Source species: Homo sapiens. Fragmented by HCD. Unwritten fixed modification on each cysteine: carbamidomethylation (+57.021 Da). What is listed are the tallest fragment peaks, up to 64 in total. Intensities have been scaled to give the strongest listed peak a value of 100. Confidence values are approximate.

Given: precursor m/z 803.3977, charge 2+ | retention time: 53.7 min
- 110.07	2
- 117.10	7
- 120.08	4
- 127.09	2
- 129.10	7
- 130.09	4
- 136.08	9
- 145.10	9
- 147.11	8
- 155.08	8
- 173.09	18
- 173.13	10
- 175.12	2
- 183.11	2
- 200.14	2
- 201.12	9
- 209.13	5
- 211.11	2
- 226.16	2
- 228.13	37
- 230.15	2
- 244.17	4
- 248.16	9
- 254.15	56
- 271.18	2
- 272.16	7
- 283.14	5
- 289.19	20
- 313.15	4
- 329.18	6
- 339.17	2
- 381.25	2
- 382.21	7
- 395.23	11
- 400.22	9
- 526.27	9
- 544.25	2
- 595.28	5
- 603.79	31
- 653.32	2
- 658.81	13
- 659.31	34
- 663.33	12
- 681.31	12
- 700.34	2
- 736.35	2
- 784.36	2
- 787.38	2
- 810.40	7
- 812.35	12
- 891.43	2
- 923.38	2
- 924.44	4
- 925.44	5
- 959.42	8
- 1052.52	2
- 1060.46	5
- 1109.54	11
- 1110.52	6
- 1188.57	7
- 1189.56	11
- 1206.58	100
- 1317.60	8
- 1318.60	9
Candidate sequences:
#1 ATVQPGQNFHMFTK (0.99)
PTMs: none
Mass error: +2.4 ppm
Intensity explained: 82%
Bond coverage: 11 of 13
Protein match: Proteasome subunit alpha type-5 (PSMA5, P28066)
Residues: 218-231
Taxon: Homo sapiens
Residues whose order the peaks leave open: A1-T2, G6-Q7
Fragment matches:
- 110.07	2 [immonium H]
- 117.10	7 [n/a]
- 120.08	4 [immonium F]
- 127.09	2 [n/a]
- 129.10	7 [y1-H2O]
- 130.09	4 [y1-NH3]
- 136.08	9 [n/a]
- 145.10	9 [a2]
- 147.11	8 [y1]
- 155.08	8 [b2-H2O]
- 173.09	18 [b2]
- 173.13	10 [int. TV-CO]
- 175.12	2 [n/a]
- 183.11	2 [int. TV-H2O]
- 200.14	2 [int. VQ-CO]
- 201.12	9 [int. TV]
- 209.13	5 [n/a]
- 211.11	2 [n/a]
- 226.16	2 [n/a]
- 228.13	37 [int. VQ]
- 230.15	2 [y2-H2O]
- 244.17	4 [a3]
- 248.16	9 [y2]
- 254.15	56 [b3-H2O]
- 271.18	2 [n/a]
- 272.16	7 [b3]
- 283.14	5 [int. QPG]
- 289.19	20 [n/a]
- 313.15	4 [n/a]
- 329.18	6 [int. TVQ]
- 339.17	2 [n/a]
- 381.25	2 [n/a]
- 382.21	7 [b4-H2O]
- 395.23	11 [y3]
- 400.22	9 [b4]
- 526.27	9 [y4]
- 544.25	2 [int. PGQNF]
- 595.28	5 [y10-NH3++]
- 603.79	31 [y10++]
- 653.32	2 [n/a]
- 658.81	13 [y11-H2O++]
- 659.31	34 [y11-NH3++]
- 663.33	12 [y5]
- 681.31	12 [int. PGQNFH]
- 700.34	2 [n/a]
- 736.35	2 [n/a]
- 784.36	2 [n/a]
- 787.38	2 [n/a]
- 810.40	7 [y6]
- 812.35	12 [n/a]
- 891.43	2 [n/a]
- 923.38	2 [n/a]
- 924.44	4 [y7]
- 925.44	5 [n/a]
- 959.42	8 [n/a]
- 1052.52	2 [n/a]
- 1060.46	5 [n/a]
- 1109.54	11 [y9]
- 1110.52	6 [n/a]
- 1188.57	7 [y10-H2O]
- 1189.56	11 [y10-NH3]
- 1206.58	100 [y10]
- 1317.60	8 [y11-NH3]
- 1318.60	9 [y11-NH3 isotope]